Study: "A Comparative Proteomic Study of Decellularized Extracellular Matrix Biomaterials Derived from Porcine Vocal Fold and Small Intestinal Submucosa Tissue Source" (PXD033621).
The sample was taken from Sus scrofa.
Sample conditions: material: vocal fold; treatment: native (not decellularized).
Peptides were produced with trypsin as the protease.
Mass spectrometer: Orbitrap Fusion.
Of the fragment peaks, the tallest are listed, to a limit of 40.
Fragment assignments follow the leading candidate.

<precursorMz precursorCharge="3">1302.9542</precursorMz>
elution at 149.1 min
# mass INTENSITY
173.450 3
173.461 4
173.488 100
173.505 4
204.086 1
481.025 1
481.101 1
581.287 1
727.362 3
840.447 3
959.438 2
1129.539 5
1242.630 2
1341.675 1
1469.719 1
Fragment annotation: 1129.539 (y9); 840.447 (b7); 727.362 (b6); 959.438 (y7); 1242.630 (y10); 581.287 (b5-17)
Candidate sequences:
#1 QIQDLEIPSVEVDPC(+58.01)GDAQAAAEGAVLGLYEYDELK: 0.60
#2 something unlisted: 0.40